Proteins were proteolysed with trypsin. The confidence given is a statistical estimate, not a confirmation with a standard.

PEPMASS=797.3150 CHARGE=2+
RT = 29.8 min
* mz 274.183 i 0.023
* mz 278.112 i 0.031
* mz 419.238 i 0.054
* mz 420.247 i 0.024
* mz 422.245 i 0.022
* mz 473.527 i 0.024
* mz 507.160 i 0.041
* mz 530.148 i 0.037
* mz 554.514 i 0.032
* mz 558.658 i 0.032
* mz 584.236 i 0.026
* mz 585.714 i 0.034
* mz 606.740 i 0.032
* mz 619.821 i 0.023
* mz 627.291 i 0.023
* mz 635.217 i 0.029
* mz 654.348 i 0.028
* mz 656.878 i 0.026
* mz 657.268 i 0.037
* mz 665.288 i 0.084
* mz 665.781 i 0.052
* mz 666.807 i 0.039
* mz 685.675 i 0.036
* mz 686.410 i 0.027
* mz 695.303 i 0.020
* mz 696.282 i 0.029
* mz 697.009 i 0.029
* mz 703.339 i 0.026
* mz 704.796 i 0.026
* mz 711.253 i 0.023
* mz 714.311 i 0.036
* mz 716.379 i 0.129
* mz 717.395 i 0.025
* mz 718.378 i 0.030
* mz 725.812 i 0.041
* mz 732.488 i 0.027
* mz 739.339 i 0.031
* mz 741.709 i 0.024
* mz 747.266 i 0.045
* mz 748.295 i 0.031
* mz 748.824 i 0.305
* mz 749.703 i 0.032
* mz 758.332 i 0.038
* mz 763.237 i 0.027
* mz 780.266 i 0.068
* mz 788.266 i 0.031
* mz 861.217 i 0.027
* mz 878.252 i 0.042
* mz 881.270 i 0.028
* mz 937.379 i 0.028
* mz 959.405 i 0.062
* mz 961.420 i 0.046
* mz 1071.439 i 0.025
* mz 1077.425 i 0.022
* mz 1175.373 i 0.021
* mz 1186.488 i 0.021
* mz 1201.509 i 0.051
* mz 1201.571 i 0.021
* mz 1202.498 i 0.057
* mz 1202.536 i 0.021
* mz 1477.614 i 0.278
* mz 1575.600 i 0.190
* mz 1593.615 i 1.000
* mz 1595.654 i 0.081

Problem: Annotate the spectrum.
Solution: 1593.615 (precursor), 716.379 (y6), 665.288 (y10 2+), 780.266 (b6-H3PO4), 959.405 (y7), 419.238 (y3), 1201.509 (y9), 878.252 (b6), 507.160 (b4), 635.217 (b5), 861.217 (b6-NH3), 704.796 (y11-H2O 2+), 1077.425 (b9-H3PO4), 1175.373 (b9)

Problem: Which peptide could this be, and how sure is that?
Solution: S[+79.9663]PQNQY[+79.9663]PAELMR [99%]